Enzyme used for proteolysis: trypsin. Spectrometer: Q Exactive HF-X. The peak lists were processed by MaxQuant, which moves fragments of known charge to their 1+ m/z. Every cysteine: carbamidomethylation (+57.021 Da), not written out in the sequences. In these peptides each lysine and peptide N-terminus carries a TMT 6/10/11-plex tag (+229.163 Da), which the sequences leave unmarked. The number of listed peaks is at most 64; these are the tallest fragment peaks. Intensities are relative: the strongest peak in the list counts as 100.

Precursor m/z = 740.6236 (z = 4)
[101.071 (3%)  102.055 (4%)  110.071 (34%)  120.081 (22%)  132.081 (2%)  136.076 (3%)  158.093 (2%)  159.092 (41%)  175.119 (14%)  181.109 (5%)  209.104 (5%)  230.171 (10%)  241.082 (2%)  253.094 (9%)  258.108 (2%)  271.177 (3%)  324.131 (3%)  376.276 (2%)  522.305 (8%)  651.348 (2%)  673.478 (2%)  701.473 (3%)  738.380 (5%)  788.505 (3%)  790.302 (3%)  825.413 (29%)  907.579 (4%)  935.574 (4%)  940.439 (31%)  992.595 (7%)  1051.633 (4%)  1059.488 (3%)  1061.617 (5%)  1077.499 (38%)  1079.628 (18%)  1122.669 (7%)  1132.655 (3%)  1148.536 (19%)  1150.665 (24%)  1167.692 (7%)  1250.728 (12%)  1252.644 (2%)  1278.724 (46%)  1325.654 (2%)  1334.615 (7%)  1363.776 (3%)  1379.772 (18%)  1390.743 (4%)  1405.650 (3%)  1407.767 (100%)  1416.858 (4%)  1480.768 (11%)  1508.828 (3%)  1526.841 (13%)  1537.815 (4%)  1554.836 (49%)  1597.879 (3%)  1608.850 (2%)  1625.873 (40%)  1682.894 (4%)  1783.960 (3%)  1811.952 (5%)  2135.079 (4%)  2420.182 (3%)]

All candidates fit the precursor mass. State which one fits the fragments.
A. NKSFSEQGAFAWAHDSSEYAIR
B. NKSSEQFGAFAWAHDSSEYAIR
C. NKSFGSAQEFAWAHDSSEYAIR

Best fit: C
How many b and y ions match? 18 for A, 18 for B and 22 for C.

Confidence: 99%
Assignments: 1407.767 [b9], 1554.836 [b10], 1278.724 [b8], 159.092 [immonium W], 1625.873 [b11], 1077.499 [y9], 110.071 [immonium H], 940.439 [y8], 825.413 [y7], 1150.665 [b7], 120.081 [immonium F], 1148.536 [y10], 1079.628 [b6], 1379.772 [a9], 175.119 [y1], 1526.841 [a10], 1250.728 [a8], 230.171 [intact tag], 253.094 [int. HD], 522.305 [y4], 1334.615 [y11], 1122.669 [a7], 992.595 [b5], 209.104 [int. AH], 1061.617 [b6-H2O], 1811.952 [b12], 181.109 [int. AH-CO], 738.380 [y6], 102.055 [immonium E], 1390.743 [b9-NH3], 1537.815 [b10-NH3], 2135.079 [b15], 1051.633 [a6], 935.574 [b4], 907.579 [a4], 1597.879 [a11], 788.505 [b3], 2420.182 [b18-H2O], 1783.960 [a12], 1132.655 [b7-H2O], 324.131 [int. AHD], 136.076 [immonium Y], 1059.488 [y9-H2O], 101.071 [immonium Q], 1405.650 [y12], 701.473 [b2], 271.177 [y2-NH3], 1608.850 [b11-NH3], 158.093 [y1-NH3], 651.348 [y5], 258.108 [int. QE], 673.478 [a2]